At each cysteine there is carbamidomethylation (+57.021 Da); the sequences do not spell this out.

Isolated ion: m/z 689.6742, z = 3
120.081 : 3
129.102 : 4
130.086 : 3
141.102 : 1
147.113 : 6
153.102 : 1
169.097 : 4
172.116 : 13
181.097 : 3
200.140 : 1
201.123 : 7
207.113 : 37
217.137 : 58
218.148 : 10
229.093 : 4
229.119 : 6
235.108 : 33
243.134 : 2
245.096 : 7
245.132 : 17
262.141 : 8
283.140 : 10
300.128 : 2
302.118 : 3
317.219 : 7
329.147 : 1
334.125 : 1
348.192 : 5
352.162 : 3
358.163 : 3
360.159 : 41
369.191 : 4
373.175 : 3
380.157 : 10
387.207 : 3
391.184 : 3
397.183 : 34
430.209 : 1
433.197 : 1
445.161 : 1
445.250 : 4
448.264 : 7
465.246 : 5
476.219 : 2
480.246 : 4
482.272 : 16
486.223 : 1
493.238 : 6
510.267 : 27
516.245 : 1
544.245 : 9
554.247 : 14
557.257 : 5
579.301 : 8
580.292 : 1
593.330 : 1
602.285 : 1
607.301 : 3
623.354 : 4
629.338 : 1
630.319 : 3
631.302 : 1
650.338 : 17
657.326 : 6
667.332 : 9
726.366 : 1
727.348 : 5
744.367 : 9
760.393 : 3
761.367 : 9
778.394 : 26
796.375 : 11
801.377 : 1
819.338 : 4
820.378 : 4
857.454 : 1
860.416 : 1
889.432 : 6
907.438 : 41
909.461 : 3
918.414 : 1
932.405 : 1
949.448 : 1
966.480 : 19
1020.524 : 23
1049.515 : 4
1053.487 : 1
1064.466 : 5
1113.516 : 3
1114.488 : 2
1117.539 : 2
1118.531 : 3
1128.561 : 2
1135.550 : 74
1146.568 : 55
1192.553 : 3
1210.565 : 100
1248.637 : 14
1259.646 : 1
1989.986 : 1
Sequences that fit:
1. SFIPANNIPM[Oxidation]GLEIYEDK, probability 0.99
Elemental formula: C93H143N21O30S | Cleavages seen: 15 of 17 | Taxon: Trichoplusia ni | Precursor neutral mass: 2066.001 Da
Peak annotations: 147.113 y1, 262.141 y2, 391.184 y3, 554.247 y4, 667.332 y5, 796.375 y6, 909.461 y7, 966.480 y8, 1113.516 y9, 557.257 y9²⁺, 1210.565 y10, 860.416 y15²⁺, 235.108 b2, 348.192 b3, 445.250 b4, 630.319 b6, 744.367 b7, 857.454 b8, 129.102 y1-H2O, 130.086 y1-NH3, 373.175 y3-H2O, 949.448 y8-NH3, 1049.515 y9-CH4SO, 1146.568 y10-CH4SO, 1192.553 y10-H2O, 1259.646 y11-CH4SO, 726.366 b7-H2O, 727.348 b7-NH3, 207.113 a2, 283.140 internal PAN, 302.118 internal PM[Oxidation]G, 397.183 internal PANN, 510.267 internal PANNI, 544.245 internal PM[Oxidation]GLE, 657.326 internal PM[Oxidation]GLEI, 120.081 imm(F)

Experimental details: The study covers Spodoptera frugiperda and Trichoplusia ni. Protease for the digest: trypsin. The software merged each recognised isotope cluster into one peak at charge 1.